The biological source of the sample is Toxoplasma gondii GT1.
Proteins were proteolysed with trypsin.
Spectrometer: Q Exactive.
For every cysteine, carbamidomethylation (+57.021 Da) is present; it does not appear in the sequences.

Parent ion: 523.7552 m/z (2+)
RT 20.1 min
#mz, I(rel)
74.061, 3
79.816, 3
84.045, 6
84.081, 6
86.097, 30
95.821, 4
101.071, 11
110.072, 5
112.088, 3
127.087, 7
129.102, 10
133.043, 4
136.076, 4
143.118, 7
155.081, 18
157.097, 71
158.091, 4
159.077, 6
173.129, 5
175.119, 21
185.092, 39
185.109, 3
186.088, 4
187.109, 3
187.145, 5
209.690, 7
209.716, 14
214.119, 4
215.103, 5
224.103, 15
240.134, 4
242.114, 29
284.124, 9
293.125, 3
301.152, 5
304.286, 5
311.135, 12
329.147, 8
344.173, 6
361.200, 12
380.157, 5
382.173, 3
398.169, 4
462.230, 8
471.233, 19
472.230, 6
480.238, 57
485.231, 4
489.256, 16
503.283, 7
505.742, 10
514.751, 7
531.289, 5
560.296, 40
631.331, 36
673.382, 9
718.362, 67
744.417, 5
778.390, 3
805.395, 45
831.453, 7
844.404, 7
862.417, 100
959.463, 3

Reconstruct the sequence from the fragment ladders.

The neutral mass calculated from the precursor m/z 523.7552 and charge 2+ is 1045.496 Da.

The y ions, taken from the C-terminus, build up from water plus a proton (19.018):
y1 175.119: +156.101 = R
y2 361.200: +186.081 = W
y3 489.256: +128.056 = Q
y4 560.296: +71.040 = A
y5 631.331: +71.035 = A
y6 718.362: +87.031 = S
y7 805.395: +87.033 = S
y8 862.417: +57.022 = G
y9 959.463: +97.046 = P
MH+ - last y ion: 87.04 = S

b series, read from the N-terminus, beginning at a proton (1.007):
b2 185.092: +184.085 = a gap that could be P + S
b3 242.114: +57.022 = G
b4 329.147: +87.033 = S

The peptide in the match is SPGSSAAQWR, at 1045.494 Da by calculation.

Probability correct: 0.99
Peak labels: y8 = 862.417, a2 = 157.097, y6 = 718.362, y9(2+) = 480.238, y7 = 805.395, y4 = 560.296, b2 = 185.092, y5 = 631.331, b3 = 242.114, y1 = 175.119, y9-H2O(2+) = 471.233, int. PG = 155.081, y3 = 489.256, b3-H2O = 224.103, y2 = 361.200, b4-H2O = 311.135, Imm-Q = 101.071, b4 = 329.147, y8-H2O = 844.404, int. PG-CO = 127.087, prec-H2O(2+) = 514.751, y2-NH3 = 344.173, int. SA = 159.077, y3-NH3 = 472.230, Imm-Q-NH3 = 84.045, a4 = 301.152, a3 = 214.119, b5-H2O = 398.169, y1-NH3 = 158.091, y9 = 959.463, Imm-R-NH3 = 112.088